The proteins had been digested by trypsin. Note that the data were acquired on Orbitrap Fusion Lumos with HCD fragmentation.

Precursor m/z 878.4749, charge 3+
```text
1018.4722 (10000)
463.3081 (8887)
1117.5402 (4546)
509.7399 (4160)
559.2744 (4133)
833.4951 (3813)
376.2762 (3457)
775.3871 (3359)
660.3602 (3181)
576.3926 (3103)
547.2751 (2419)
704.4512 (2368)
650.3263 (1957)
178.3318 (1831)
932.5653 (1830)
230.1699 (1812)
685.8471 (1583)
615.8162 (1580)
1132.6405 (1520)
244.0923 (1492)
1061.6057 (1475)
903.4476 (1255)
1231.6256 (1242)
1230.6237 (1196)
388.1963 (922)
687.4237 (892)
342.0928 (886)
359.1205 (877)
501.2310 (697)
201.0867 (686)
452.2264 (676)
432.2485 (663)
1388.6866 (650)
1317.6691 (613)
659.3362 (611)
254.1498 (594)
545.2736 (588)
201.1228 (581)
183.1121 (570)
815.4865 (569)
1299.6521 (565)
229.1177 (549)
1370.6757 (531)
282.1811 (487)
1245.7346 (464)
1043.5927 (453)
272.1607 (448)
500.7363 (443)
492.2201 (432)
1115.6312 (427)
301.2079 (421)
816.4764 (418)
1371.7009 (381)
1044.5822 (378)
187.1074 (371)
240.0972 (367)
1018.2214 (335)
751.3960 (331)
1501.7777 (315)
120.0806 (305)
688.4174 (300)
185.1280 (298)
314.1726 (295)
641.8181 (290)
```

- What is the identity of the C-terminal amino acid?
  Lysine, K.

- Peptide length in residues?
  Residues: 20.

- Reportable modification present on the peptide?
  Yes (a TMT 6/10/11-plex tag on the N-terminus and a TMT 6/10/11-plex tag on K20).

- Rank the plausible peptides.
  [TMT6plex]-AMDLDQDVLSALAEVEQLSK[TMT6plex] (99%)

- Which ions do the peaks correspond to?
  LS-H2O internal	183.1121
AL internal	185.1280
AE internal	201.0867
LS internal	201.1228
DL internal	229.1177
cleaved tag	230.1699
DQ internal	244.0923
LSA-H2O internal	254.1498
LSA internal	272.1607
b(1)	301.2079
LAE internal	314.1726
DQD internal	359.1205
y(1)	376.2762
b(2)	432.2485
y(2)	463.3081
b(3)	547.2751
y(3)	576.3926
b(4)	660.3602
y(4)-NH3	687.4237
y(4)	704.4512
b(5)	775.3871
y(5)-H2O	815.4865
y(5)	833.4951
b(6)	903.4476
y(6)	932.5653
b(7)	1018.4722
y(7)-H2O	1043.5927
y(7)-NH3	1044.5822
y(7)	1061.6057
b(8)	1117.5402
y(8)	1132.6405
b(9)	1230.6237
b(9) M+1	1231.6256
y(9)	1245.7346
b(10)-H2O	1299.6521
b(10)	1317.6691
b(11)-H2O	1370.6757
b(11)	1388.6866
b(12)	1501.7777